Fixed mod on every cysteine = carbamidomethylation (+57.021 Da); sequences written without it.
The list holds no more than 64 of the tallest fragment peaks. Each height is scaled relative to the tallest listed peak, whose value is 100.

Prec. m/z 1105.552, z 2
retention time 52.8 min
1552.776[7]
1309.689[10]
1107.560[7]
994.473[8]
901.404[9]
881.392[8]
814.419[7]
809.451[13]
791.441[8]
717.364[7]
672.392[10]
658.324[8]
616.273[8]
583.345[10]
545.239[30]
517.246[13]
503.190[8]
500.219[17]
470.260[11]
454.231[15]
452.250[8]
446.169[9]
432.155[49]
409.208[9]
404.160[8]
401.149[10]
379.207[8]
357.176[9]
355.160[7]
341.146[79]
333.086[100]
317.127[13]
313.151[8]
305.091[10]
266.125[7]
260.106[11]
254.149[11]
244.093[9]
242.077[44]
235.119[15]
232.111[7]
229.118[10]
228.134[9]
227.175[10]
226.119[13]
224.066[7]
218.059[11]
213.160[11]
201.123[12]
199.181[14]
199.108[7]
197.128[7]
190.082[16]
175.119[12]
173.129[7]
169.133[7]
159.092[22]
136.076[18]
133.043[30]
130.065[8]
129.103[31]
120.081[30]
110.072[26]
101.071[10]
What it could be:
1. DGCVLLNEMQIQHPTASLIA (90%)
Molecular formula: C94H156N26O31S2; Calculated monoisotopic mass: 2209.0871 Da; Matched intensity: 41%; Backbone bonds with an ion: 7 of 19; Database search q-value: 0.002; Order taken from the database: D1-C3, N7-E8, M9-Q12, P14-A20
Annotation:
1552.776[7] y_14+
1309.689[10] y_12+
1107.560[7] n/a
994.473[8] n/a
901.404[9] b_8+
881.392[8] n/a
814.419[7] n/a
809.451[13] y_8+
791.441[8] y_8-H2O+
717.364[7] n/a
672.392[10] y_7+
658.324[8] b_6+
616.273[8] n/a
583.345[10] internal-PTASLI
545.239[30] b_5+
517.246[13] a_5+
503.190[8] internal-NEMQ
500.219[17] n/a
470.260[11] internal-LLNE
454.231[15] n/a
452.250[8] n/a
446.169[9] n/a
432.155[49] b_4+
409.208[9] n/a
404.160[8] a_4+
401.149[10] n/a
379.207[8] internal-IQH
357.176[9] internal-LNE
355.160[7] n/a
341.146[79] n/a
333.086[100] b_3+
317.127[13] internal-GCV
313.151[8] n/a
305.091[10] a_3+
266.125[7] n/a
260.106[11] n/a
254.149[11] n/a
244.093[9] n/a
242.077[44] n/a
235.119[15] n/a
232.111[7] n/a
229.118[10] n/a
228.134[9] n/a
227.175[10] n/a
226.119[13] n/a
224.066[7] n/a
218.059[11] n/a
213.160[11] n/a
201.123[12] n/a
199.181[14] n/a
199.108[7] n/a
197.128[7] n/a
190.082[16] n/a
175.119[12] n/a
173.129[7] n/a
169.133[7] n/a
159.092[22] n/a
136.076[18] n/a
133.043[30] immonium C(cam)
130.065[8] n/a
129.103[31] n/a
120.081[30] n/a
110.072[26] immonium H
101.071[10] immonium Q

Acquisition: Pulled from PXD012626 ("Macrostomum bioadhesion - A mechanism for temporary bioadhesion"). Source organism: Macrostomum lignano. Sample details: strain: DV1. The proteins had been digested by trypsin. Instrument: Q Exactive, HCD.